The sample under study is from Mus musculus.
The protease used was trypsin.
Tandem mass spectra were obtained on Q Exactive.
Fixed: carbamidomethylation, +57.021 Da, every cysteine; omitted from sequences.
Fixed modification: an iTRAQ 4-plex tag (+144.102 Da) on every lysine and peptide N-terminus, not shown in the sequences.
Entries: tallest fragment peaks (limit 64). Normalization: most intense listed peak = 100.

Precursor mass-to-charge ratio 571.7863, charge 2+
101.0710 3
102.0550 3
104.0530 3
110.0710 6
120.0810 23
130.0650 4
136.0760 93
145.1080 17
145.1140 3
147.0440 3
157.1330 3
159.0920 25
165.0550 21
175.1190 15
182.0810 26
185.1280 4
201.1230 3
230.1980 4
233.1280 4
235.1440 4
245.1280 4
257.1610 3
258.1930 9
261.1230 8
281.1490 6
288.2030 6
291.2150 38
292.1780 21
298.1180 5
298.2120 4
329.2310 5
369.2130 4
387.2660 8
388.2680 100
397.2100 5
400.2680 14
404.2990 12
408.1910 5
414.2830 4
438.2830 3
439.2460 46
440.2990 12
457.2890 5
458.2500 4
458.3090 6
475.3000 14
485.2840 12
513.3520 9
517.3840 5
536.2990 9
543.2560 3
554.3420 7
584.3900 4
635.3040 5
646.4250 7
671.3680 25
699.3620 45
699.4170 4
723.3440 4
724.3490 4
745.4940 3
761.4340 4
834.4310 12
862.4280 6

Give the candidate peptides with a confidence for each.
1. FFPYYVY | firm

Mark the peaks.
182.0810 (y1 +Y); 281.1490 (y2 +V); 292.1780 (b1 +F); 439.2460 (b2 +F); 536.2990 (b3 +P); 699.3620 (b4 +Y); 862.4280 (b5 +Y); 671.3680 (a4); 834.4310 (a5); 408.1910 (internal-FPY); 120.0810 (imm F); 136.0760 (imm Y); 145.1080 (cleaved tag)

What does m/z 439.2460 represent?
m/z 439.2460 is due to b2, that is, the first 2 residues (FF), charge 1+.

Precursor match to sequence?
m/z calculated: 571.7876. Resulting error: -2.2 ppm.

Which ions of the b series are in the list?
b1, b2, b3, b4 and b5.